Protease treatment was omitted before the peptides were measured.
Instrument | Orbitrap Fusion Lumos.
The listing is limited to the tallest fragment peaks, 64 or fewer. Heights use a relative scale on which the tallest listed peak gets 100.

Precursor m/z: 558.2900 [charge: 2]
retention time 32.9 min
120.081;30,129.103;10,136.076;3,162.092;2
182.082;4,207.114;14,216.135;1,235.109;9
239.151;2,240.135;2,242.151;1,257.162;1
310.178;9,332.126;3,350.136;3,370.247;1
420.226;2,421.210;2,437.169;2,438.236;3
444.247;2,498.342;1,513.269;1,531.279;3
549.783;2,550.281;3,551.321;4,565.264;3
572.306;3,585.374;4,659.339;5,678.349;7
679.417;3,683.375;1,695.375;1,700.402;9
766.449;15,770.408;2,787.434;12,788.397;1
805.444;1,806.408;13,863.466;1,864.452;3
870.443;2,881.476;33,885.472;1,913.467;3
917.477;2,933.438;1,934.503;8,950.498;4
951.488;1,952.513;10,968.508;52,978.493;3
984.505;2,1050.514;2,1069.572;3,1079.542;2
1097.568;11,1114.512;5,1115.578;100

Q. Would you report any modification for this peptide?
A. None to report.

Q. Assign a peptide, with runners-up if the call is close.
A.
  FSDSKIQKY | very strong

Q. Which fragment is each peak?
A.
| m/z | ion |
|---|---|
| 120.081 | immonium F |
| 136.076 | immonium Y |
| 182.082 | y_1 |
| 207.114 | a_2 |
| 216.135 | SK internal |
| 235.109 | b_2 |
| 242.151 | IQ internal |
| 257.162 | QK internal |
| 310.178 | y_2 |
| 332.126 | b_3-H2O |
| 350.136 | b_3 |
| 370.247 | KIQ internal |
| 420.226 | y_3-H2O |
| 421.210 | y_3-NH3 |
| 437.169 | b_4 |
| 438.236 | y_3 |
| 444.247 | DSKI internal |
| 498.342 | KIQK internal |
| 549.783 | precursor-NH3^2+ |
| 551.321 | y_4 |
| 565.264 | b_5 |
| 678.349 | b_6 |
| 679.417 | y_5 |
| 766.449 | y_6 |
| 788.397 | b_7-H2O |
| 806.408 | b_7 |
| 863.466 | y_7-H2O |
| 864.452 | y_7-NH3 |
| 881.476 | y_7 |
| 917.477 | b_8-NH3 |
| 934.503 | b_8 |
| 950.498 | y_8-H2O |
| 951.488 | y_8-NH3 |
| 968.508 | y_8 |
| 1115.578 | precursor |

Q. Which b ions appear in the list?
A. b2, b3, b4, b5, b6, b7 and b8.

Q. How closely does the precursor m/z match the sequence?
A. m/z calculated: 558.2902. Resulting error: -0.4 ppm.

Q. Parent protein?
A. Nipped-B-like protein (NIPBL, Q6KC79), residues 2559 to 2567.

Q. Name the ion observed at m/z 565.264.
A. The annotation at m/z 565.264 is b_5, which stands for the first 5 residues (FSDSK), charge 1+.